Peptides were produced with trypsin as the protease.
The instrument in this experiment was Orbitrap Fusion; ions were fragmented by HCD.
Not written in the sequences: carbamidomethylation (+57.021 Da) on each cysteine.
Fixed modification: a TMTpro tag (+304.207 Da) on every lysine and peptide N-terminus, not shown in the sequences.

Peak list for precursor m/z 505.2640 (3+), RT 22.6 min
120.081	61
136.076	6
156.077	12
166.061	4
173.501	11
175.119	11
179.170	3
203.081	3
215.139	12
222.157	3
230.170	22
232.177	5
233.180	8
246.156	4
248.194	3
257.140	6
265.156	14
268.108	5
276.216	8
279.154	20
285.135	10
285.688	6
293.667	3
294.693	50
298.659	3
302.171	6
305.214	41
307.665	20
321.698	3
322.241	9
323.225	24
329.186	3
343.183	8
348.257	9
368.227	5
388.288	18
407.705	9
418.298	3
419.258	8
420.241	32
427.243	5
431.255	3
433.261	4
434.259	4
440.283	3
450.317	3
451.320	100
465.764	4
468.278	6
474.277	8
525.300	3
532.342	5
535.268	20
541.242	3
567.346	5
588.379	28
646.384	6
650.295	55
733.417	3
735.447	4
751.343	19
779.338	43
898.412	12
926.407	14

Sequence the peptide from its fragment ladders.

From precursor m/z 505.2640 and charge 3+, the neutral mass comes to 1512.770 Da.

We read the y series from the C-terminus, starting from water plus a proton (19.018):
y1 451.320: +432.302 = K(+304.21)
y2 588.379: +137.059 = H
y3 735.447: +147.068 = F
Between the last y ion and the whole peptide (MH+): 778.33 = unidentified residues

b series read N-terminus first; origin at a proton (1.007):
b1 420.241: +419.234 = D with the terminal +304.21
b2 535.268: +115.027 = D
b3 650.295: +115.027 = D
b4 779.338: +129.043 = E
b5 926.407: +147.069 = F
The last b ion falls 569.36 short of MH+ minus water, which corresponds to a gap that fits H + K(+304.21) (order open)

It matches DDDEFHK, which is 1512.771 Da by calculation.

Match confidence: very strong
Peak identities: {"120.081": "imm(F)", "257.140": "int. FH-CO", "285.135": "int. FH", "294.693": "y2^2", "305.214": "cleaved tag", "368.227": "y3^2", "420.241": "b1", "451.320": "y1", "535.268": "b2", "588.379": "y2", "650.295": "b3", "735.447": "y3", "751.343": "a4", "779.338": "b4", "898.412": "a5", "926.407": "b5"}